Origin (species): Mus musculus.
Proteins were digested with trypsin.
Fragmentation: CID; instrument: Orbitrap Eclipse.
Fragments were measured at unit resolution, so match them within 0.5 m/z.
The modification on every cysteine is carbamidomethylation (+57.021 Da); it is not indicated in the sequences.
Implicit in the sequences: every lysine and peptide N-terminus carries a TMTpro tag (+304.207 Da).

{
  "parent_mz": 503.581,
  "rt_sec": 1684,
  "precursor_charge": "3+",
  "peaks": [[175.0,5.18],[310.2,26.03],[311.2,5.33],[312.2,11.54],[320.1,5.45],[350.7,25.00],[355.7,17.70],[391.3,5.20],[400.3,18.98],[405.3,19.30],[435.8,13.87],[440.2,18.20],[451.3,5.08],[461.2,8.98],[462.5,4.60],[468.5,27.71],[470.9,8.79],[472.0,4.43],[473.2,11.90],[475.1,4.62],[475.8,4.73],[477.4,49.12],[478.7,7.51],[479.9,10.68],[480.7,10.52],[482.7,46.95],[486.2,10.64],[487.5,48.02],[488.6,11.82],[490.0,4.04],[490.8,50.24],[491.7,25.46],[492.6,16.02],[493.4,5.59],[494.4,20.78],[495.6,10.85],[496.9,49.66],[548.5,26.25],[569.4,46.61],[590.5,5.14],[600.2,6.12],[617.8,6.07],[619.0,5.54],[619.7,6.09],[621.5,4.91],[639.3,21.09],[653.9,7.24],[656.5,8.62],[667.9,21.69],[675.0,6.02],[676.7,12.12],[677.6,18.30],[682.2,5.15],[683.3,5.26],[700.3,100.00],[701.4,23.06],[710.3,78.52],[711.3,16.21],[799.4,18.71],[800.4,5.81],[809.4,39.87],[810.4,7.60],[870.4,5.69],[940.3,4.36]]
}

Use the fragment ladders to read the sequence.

Given a precursor m/z of 503.581 and a charge of 3+, the neutral mass equals 1507.721 Da.

Beginning at water plus a proton (19.018), read the y ions from the C-terminus:
y1 175.0: +156.0 = R
y2 312.2: +137.2 = H
y3 440.2: +128.0 = Q
y4 569.4: +129.2 = E
y5 700.3: +130.9 = M
y6 799.4: +99.1 = V
y7 870.4: +71.0 = A
Subtracting the last y ion from MH+: 638.3 = a gap of unknown composition

The b series goes from the N-terminus, and its starting value is a proton (1.007):
b ion 639.3: +638.3 = a gap of unknown composition
b ion 710.3: +71.0 = A
b ion 809.4: +99.1 = V
b ion 940.3: +130.9 = M

Partial sequence: (638.3 Da)AVMEQHR.

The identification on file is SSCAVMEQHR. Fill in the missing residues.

638.3 = (tmtpro)-SSC(cam) (calculated 638.302)
The whole peptide comes to 1507.720 Da, against 1507.721 measured.

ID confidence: 99%
Annotated peaks: 175.0 [y1], 312.2 [y2], 350.7 [y5²⁺], 391.3 [y6-H2O²⁺], 400.3 [y6²⁺], 405.3 [b5²⁺], 435.8 [y7²⁺], 440.2 [y3], 451.3 [a2], 461.2 [b2-H2O], 470.9 [b6²⁺], 569.4 [y4], 590.5 [b8-H2O²⁺], 639.3 [b3], 667.9 [b9²⁺], 683.3 [y5-NH3], 700.3 [y5], 701.4 [y5 13C], 710.3 [b4], 711.3 [b4 13C], 799.4 [y6], 800.4 [y6 13C], 809.4 [b5], 810.4 [b5 13C], 870.4 [y7], 940.3 [b6]